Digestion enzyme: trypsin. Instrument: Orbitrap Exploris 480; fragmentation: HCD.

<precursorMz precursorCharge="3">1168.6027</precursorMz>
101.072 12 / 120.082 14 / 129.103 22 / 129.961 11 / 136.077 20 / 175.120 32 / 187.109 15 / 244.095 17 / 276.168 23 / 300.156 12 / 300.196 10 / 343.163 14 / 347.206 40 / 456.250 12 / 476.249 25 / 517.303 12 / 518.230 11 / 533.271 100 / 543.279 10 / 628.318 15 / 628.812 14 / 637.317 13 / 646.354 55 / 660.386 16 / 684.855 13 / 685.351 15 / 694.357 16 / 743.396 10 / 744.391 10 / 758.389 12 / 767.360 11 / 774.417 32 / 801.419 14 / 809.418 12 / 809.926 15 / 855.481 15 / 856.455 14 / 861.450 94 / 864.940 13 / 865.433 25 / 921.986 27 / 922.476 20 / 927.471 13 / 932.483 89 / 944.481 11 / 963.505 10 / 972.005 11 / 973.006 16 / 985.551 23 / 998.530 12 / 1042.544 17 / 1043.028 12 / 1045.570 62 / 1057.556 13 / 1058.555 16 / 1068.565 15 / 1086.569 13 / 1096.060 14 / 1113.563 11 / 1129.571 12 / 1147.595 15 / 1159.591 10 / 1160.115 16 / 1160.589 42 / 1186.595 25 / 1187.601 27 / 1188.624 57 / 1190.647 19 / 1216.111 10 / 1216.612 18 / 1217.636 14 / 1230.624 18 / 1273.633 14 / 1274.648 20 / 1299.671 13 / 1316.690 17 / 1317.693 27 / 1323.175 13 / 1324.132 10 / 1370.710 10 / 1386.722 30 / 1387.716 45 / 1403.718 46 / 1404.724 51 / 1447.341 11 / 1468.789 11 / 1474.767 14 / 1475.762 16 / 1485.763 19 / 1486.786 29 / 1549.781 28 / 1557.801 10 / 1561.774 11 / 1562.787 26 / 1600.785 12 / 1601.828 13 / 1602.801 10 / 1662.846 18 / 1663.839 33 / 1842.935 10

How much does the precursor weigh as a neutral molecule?
Taking the proton mass 1.00728 off the m/z and then multiplying by 3 gives 3502.786 Da.

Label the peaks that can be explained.
y5	533.27
y8	861.45
y9	932.48
y10	1045.57
y11	1188.62
y6	646.35
y13 iso1	1404.72
y13	1403.72
b13 iso1	1387.72
y3	347.21
y16 iso1	1663.84
y7	774.42
y1	175.12
b13	1386.72
b11 iso1	1187.60
y12 iso1	1317.69
y4	476.25
b11	1186.60
y2	276.17
b14	1485.76
y16	1662.85
y12	1316.69
int DQ	244.10
b20-NH3^2	1042.54
y14 iso1	1475.76
b10 iso1	1058.56
b12-H2O^2	628.32
b13-NH3^2	685.35
int VDQ	343.16
b12	1273.63
b12-NH3^2	628.81
y14	1474.77
b10	1057.56
b12^2	637.32
b13-H2O^2	684.86
b16^2	864.94
y12-NH3	1299.67
b15	1600.79
b3	300.16
int IVDQ	456.25
imm(Q)	101.07
y15	1561.77
b9	944.48
b18^2	972.01
y30^2	1602.80
int SIV	300.20
y22^2	1159.59
b18-NH3^2	963.51
b14^2	743.40

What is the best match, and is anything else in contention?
{"EGIMQTAGRLESIVDQITSASQE[Methyl]LASQIGEATR": "90%"}

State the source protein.
Methyl-accepting chemotaxis protein, putative (DVU_2309, Q729P1, Nitratidesulfovibrio vulgaris), residues 409 to 441.

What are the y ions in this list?
y1, y2, y3, y4, y5, y6, y7, y8, y9, y10, y11, y12, y13, y14, y15, y16, y22 and y30.

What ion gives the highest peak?
Identity of m/z 533.271: y5 - the last 5 residues (GEATR), charge 1+.